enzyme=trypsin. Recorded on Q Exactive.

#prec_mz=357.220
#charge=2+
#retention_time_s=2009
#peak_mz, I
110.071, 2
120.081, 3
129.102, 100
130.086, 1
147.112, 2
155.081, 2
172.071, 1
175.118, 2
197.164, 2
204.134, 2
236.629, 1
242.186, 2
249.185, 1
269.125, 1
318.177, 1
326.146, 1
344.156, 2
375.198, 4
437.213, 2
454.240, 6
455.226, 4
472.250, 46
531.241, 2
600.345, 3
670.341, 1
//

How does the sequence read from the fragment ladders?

Precursor m/z 357.220 at 2+ works out to 712.425 Da neutral mass.

The y ladder begins at 19.018 (water plus a proton) and is read from the C-terminus:
y1 147.112: +128.094 = K
y2 204.134: +57.022 = G
y3 318.177: +114.043 = N
y4 375.198: +57.021 = G
y5 472.250: +97.052 = P
y6 600.345: +128.095 = K
MH+ exceeds the last y ion by 113.09, corresponding to L/I

The peptide matched here is IKPGNGK; its mass is calculated as 712.423 Da. These steps cannot tell L from I.

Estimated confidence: 99%
Peak assignments:
- 129.102: y1-18
- 472.250: y5
- 455.226: y5-17
- 375.198: y4
- 600.345: y6
- 147.112: y1
- 204.134: y2
- 242.186: b2
- 269.125: internal PGN
- 326.146: internal PGNG
- 130.086: y1-17
- 236.629: y5^2
- 318.177: y3